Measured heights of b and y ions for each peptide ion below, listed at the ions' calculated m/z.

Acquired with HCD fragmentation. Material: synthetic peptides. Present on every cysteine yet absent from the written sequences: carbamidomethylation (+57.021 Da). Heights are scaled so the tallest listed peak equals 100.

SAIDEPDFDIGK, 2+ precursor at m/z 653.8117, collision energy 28
147.11 (int. 2) (y(1))
159.08 (int. 23) (b(2))
204.13 (int. 14) (y(2))
272.16 (int. 12) (b(3))
317.22 (int. 12) (y(3))
387.19 (int. 13) (b(4))
396.20 (int. 4) (y(7)++)
432.25 (int. 8) (y(4))
460.72 (int. 1) (y(8)++)
516.23 (int. 7) (b(5))
574.78 (int. 5) (y(10)++)
579.31 (int. 11) (y(5))
694.34 (int. 5) (y(6))
791.39 (int. 100) (y(7))
875.38 (int. 1) (b(8))
920.44 (int. 24) (y(8))
990.41 (int. 1) (b(9))
1035.46 (int. 76) (y(9))
1103.49 (int. 1) (b(10))
1148.55 (int. 14) (y(10))

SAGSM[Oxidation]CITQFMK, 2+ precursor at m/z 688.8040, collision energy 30
147.11 (int. 100) (y(1))
159.08 (int. 97) (b(2))
216.10 (int. 48) (b(3))
278.15 (int. 33) (y(2))
303.13 (int. 41) (b(4))
425.22 (int. 45) (y(3))
537.74 (int. 56) (y(8)++)
553.28 (int. 33) (y(4))
581.26 (int. 8) (y(9)++)
609.77 (int. 11) (y(10)++)
654.33 (int. 84) (y(5))
767.41 (int. 37) (y(6))
927.44 (int. 88) (y(7))
1074.48 (int. 67) (y(8))
1161.51 (int. 13) (y(9))
1218.53 (int. 69) (y(10))

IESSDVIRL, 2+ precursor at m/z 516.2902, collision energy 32
132.10 (int. 1) (y(1))
243.13 (int. 32) (b(2))
288.20 (int. 5) (y(2))
330.17 (int. 2) (b(3))
351.71 (int. 1) (y(6)++)
395.23 (int. 1) (y(7)++)
401.29 (int. 7) (y(3))
450.74 (int. 1) (b(8)++)
500.36 (int. 14) (y(4))
532.22 (int. 1) (b(5))
615.38 (int. 9) (y(5))
631.29 (int. 1) (b(6))
702.41 (int. 13) (y(6))
789.45 (int. 100) (y(7))
900.48 (int. 9) (b(8))
918.49 (int. 32) (y(8))

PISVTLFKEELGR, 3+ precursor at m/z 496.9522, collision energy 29
175.12 (int. 2) (y(1))
211.14 (int. 15) (b(2))
232.14 (int. 2) (y(2))
298.18 (int. 3) (b(3))
345.22 (int. 4) (y(3))
366.21 (int. 5) (y(6)++)
397.24 (int. 1) (b(4))
439.74 (int. 5) (y(7)++)
474.27 (int. 7) (y(4))
496.28 (int. 5) (y(8)++)
498.29 (int. 3) (b(5))
508.29 (int. 1) (b(9)++)
546.81 (int. 15) (y(9)++)
572.82 (int. 1) (b(10)++)
596.34 (int. 7) (y(10)++)
603.31 (int. 18) (y(5))
611.38 (int. 2) (b(6))
639.86 (int. 100) (y(11)++)
696.40 (int. 28) (y(12)++)
731.40 (int. 9) (y(6))
758.44 (int. 1) (b(7))
878.47 (int. 7) (y(7))
991.56 (int. 2) (y(8))
1092.60 (int. 2) (y(9))

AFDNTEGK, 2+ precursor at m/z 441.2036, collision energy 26
147.11 (int. 3) (y(1))
204.13 (int. 13) (y(2))
219.11 (int. 17) (b(2))
333.18 (int. 2) (y(3))
334.14 (int. 3) (b(3))
405.69 (int. 18) (y(7)++)
434.22 (int. 9) (y(4))
548.27 (int. 24) (y(5))
663.29 (int. 100) (y(6))
810.36 (int. 12) (y(7))

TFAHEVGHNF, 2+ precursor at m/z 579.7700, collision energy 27
166.09 (int. 71) (y(1))
249.12 (int. 48) (b(2))
280.13 (int. 26) (y(2))
420.19 (int. 47) (y(7)++)
440.21 (int. 36) (b(8)++)
455.71 (int. 80) (y(8)++)
497.23 (int. 100) (b(9)++)
573.28 (int. 29) (y(5))
586.26 (int. 26) (b(5))
685.33 (int. 29) (b(6))
702.32 (int. 39) (y(6))
839.38 (int. 40) (y(7))
910.42 (int. 42) (y(8))

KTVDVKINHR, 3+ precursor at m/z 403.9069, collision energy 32
175.12 (int. 60) (y(1))
312.18 (int. 14) (y(2))
334.20 (int. 26) (y(5)++)
383.74 (int. 28) (y(6)++)
426.22 (int. 69) (y(3))
441.25 (int. 27) (y(7)++)
444.25 (int. 10) (b(4))
490.79 (int. 8) (y(8)++)
539.30 (int. 100) (y(4))
541.31 (int. 22) (y(9)++)
543.31 (int. 6) (b(5))
667.40 (int. 55) (y(5))
766.47 (int. 15) (y(6))
881.50 (int. 39) (y(7))

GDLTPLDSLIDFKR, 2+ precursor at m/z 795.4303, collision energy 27
173.06 (int. 1) (b(2))
175.12 (int. 3) (y(1))
286.14 (int. 21) (b(3))
303.21 (int. 2) (y(2))
387.19 (int. 33) (b(4))
450.28 (int. 6) (y(3))
484.24 (int. 1) (b(5))
497.27 (int. 1) (y(8)++)
553.81 (int. 1) (y(9)++)
565.31 (int. 6) (y(4))
597.32 (int. 1) (b(6))
602.34 (int. 100) (y(10)++)
652.86 (int. 21) (y(11)++)
678.39 (int. 6) (y(5))
709.41 (int. 7) (y(12)++)
712.35 (int. 2) (b(7))
766.92 (int. 1) (y(13)++)
791.48 (int. 3) (y(6))
799.38 (int. 1) (b(8))
878.51 (int. 11) (y(7))
912.47 (int. 1) (b(9))
993.54 (int. 11) (y(8))
1025.55 (int. 1) (b(10))
1106.62 (int. 4) (y(9))
1140.58 (int. 1) (b(11))
1203.67 (int. 64) (y(10))
1287.65 (int. 1) (b(12))
1304.72 (int. 3) (y(11))
1415.74 (int. 1) (b(13))
1417.80 (int. 1) (y(12))

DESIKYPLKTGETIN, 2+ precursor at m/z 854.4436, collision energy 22
133.06 (int. 4) (y(1))
245.08 (int. 8) (b(2))
246.14 (int. 6) (y(2))
332.11 (int. 24) (b(3))
347.19 (int. 6) (y(3))
417.21 (int. 6) (b(7)++)
445.19 (int. 20) (b(4))
533.26 (int. 2) (y(5))
573.29 (int. 16) (b(5))
632.35 (int. 15) (y(11)++)
634.30 (int. 9) (y(6))
681.35 (int. 5) (b(12)++)
688.89 (int. 7) (y(12)++)
731.87 (int. 17) (b(13)++)
732.41 (int. 27) (y(13)++)
736.35 (int. 59) (b(6))
762.40 (int. 10) (y(7))
788.42 (int. 100) (b(14)++)
796.93 (int. 32) (y(14)++)
833.40 (int. 3) (b(7))
946.49 (int. 12) (b(8))
972.54 (int. 64) (y(9))
1074.58 (int. 9) (b(9))
1135.60 (int. 38) (y(10))
1175.63 (int. 4) (b(10))
1263.69 (int. 9) (y(11))
1361.69 (int. 5) (b(12))

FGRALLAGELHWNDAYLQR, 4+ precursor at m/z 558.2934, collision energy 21
175.12 (int. 4) (y(1))
208.63 (int. 6) (y(3)++)
273.16 (int. 8) (b(5)++)
290.17 (int. 26) (y(4)++)
303.18 (int. 23) (y(2))
329.71 (int. 29) (b(6)++)
365.22 (int. 21) (b(7)++)
416.26 (int. 67) (y(3))
432.24 (int. 3) (b(4))
458.26 (int. 4) (b(9)++)
489.26 (int. 3) (b(13)+++)
501.24 (int. 5) (y(12)+++)
524.92 (int. 15) (y(13)+++)
527.60 (int. 44) (b(14)+++)
533.26 (int. 3) (y(8)++)
545.32 (int. 25) (b(5))
551.28 (int. 14) (b(15)+++)
562.62 (int. 10) (y(14)+++)
579.32 (int. 81) (y(4))
583.33 (int. 3) (b(11)++)
601.79 (int. 6) (y(9)++)
605.64 (int. 5) (b(16)+++)
650.36 (int. 13) (y(5))
676.37 (int. 4) (b(12)++)
695.03 (int. 5) (y(18)+++)
722.85 (int. 11) (y(11)++)
729.44 (int. 10) (b(7))
733.39 (int. 6) (b(13)++)
751.36 (int. 100) (y(12)++)
765.39 (int. 4) (y(6))
786.88 (int. 84) (y(13)++)
790.90 (int. 76) (b(14)++)
826.42 (int. 76) (b(15)++)
843.42 (int. 7) (y(14)++)
907.95 (int. 15) (b(16)++)

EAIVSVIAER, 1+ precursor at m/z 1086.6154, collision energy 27
175.12 (int. 100) (y(1))
314.17 (int. 9) (b(3))
375.20 (int. 8) (y(3))
413.24 (int. 15) (b(4))
488.28 (int. 10) (y(4))
500.27 (int. 20) (b(5))
599.34 (int. 33) (b(6))
674.38 (int. 10) (y(6))
712.42 (int. 27) (b(7))
783.46 (int. 9) (b(8))
957.57 (int. 44) (y(9))

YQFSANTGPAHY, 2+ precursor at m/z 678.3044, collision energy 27
182.08 (int. 1) (y(1))
292.13 (int. 100) (b(2))
319.14 (int. 9) (y(2))
380.17 (int. 1) (y(7)++)
390.18 (int. 1) (y(3))
415.69 (int. 1) (y(8)++)
439.20 (int. 10) (b(3))
459.21 (int. 1) (y(9)++)
487.23 (int. 9) (y(4))
526.23 (int. 2) (b(4))
532.74 (int. 2) (y(10)++)
544.25 (int. 14) (y(5))
587.77 (int. 8) (b(11)++)
596.77 (int. 3) (y(11)++)
597.27 (int. 2) (b(5))
645.30 (int. 8) (y(6))
711.31 (int. 1) (b(6))
759.34 (int. 9) (y(7))
812.36 (int. 1) (b(7))
830.38 (int. 9) (y(8))
869.38 (int. 1) (b(8))
917.41 (int. 21) (y(9))
1037.47 (int. 1) (b(10))
1064.48 (int. 52) (y(10))
1174.53 (int. 1) (b(11))
1192.54 (int. 1) (y(11))

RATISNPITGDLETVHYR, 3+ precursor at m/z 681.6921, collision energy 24
175.12 (int. 4) (y(1))
238.12 (int. 1) (y(3)++)
322.18 (int. 3) (b(6)++)
338.18 (int. 12) (y(2))
370.71 (int. 45) (b(7)++)
402.70 (int. 1) (y(6)++)
427.25 (int. 17) (b(8)++)
442.28 (int. 4) (b(4))
459.25 (int. 15) (y(7)++)
475.24 (int. 14) (y(3))
477.77 (int. 31) (b(9)++)
516.76 (int. 4) (y(8)++)
529.31 (int. 3) (b(5))
545.27 (int. 8) (y(9)++)
563.80 (int. 11) (b(11)++)
574.31 (int. 7) (y(4))
595.79 (int. 22) (y(10)++)
620.34 (int. 4) (b(12)++)
643.35 (int. 100) (b(6))
675.36 (int. 24) (y(5))
684.86 (int. 4) (b(13)++)
700.86 (int. 13) (y(12)++)
735.38 (int. 5) (b(14)++)
804.40 (int. 24) (y(6))
853.49 (int. 22) (b(8))
908.47 (int. 1) (y(16)++)
917.48 (int. 9) (y(7))
934.98 (int. 4) (b(17)++)
954.54 (int. 5) (b(9))
1011.56 (int. 1) (b(10))
1032.51 (int. 9) (y(8))
1089.53 (int. 24) (y(9))
1126.59 (int. 14) (b(11))
1190.58 (int. 66) (y(10))
1239.67 (int. 1) (b(12))